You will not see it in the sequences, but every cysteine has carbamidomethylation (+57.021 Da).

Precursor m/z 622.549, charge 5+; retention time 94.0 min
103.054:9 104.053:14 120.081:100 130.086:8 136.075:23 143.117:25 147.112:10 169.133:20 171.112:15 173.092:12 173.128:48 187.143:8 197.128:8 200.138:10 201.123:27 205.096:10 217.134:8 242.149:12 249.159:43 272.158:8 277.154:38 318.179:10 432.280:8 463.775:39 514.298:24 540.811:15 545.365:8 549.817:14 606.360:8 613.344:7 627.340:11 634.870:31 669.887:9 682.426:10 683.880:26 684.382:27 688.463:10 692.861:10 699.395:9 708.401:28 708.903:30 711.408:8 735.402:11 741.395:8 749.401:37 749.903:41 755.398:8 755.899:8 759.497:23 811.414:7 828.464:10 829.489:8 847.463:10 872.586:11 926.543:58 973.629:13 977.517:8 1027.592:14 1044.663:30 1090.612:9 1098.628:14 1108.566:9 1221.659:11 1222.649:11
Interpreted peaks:
y1: 147.112
y4: 432.280
y5: 545.365
y6: 682.426
y7: 829.489
y8: 926.543
y8++: 463.775
y9: 1027.592
y9++: 514.298
y10: 1098.628
y10++: 549.817
y11++: 606.360
y12++: 634.870
y13++: 708.401
b2: 277.154
b10++: 627.340
b11++: 683.880
b12++: 749.401
b14++: 847.463
y1-NH3: 130.086
y10-H2O++: 540.811
y13-H2O++: 699.395
a2: 249.159
internal-GI-CO: 143.117
internal-PV-CO: 169.133
internal-GI: 171.112
internal-AT: 173.092
internal-TV-CO: 173.128
internal-PV: 197.128
internal-TV: 201.123
internal-FG: 205.096
internal-GIA: 242.149
internal-FGI: 318.179
imm(M): 104.053
imm(F): 120.081
imm(Y): 136.075
b11++ isotope: 684.382
y13++ isotope: 708.903
b12++ isotope: 749.903
Best match: IYIDKKYETVIMPVFGIATPFHIATIK (99%)
Modifications: none; Formula: C150H234N32O37S; Matched intensity: 77%; Organism: Homo sapiens; Order not fixed by the main ion series: I1-Y2, I3-V10, P13-V14, A24-I26

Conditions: Source species: Homo sapiens. The sample: extract: whole proteome; method: triplex SILAC (light/medium/heavy), basic reversed-phase fractionation, Q Exactive; silac mix: light lenalidomide 1 uM, medium lenalidomide 10 uM, heavy DMSO; fraction: 14. The protease here was trypsin. The peptide ions were fragmented by HCD.